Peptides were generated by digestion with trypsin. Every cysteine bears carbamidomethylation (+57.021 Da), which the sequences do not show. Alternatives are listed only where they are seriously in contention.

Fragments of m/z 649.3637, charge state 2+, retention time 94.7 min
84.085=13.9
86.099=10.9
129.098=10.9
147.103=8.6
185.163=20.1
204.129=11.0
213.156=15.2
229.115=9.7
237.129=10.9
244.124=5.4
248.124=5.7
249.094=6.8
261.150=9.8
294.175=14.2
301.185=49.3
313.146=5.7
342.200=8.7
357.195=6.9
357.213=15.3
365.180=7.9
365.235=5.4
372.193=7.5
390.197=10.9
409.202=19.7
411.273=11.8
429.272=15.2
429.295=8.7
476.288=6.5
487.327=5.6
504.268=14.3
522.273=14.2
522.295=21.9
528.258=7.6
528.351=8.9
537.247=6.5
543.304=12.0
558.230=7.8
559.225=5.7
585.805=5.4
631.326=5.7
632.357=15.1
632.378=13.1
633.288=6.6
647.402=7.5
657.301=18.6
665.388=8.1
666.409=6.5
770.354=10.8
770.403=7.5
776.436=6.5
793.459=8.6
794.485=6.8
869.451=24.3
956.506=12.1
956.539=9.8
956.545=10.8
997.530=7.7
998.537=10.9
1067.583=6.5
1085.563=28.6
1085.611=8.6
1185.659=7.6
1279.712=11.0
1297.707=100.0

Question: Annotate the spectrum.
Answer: y2+ = 204.129; y3+ = 301.185; y4+ = 429.272; y5+ = 528.351; y7+ = 793.459; y8+ = 956.539; y9+ = 1085.563; b2+ = 213.156; b3+ = 342.200; b7+ = 869.451; b8+ = 997.530; y7-NH3+ = 776.436; y9-H2O+ = 1067.583; a2+ = 185.163; internal-EYQH = 558.230; immonium L/I = 86.099

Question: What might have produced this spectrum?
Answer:
1. IVEYQHVKPGK [confident, 99%]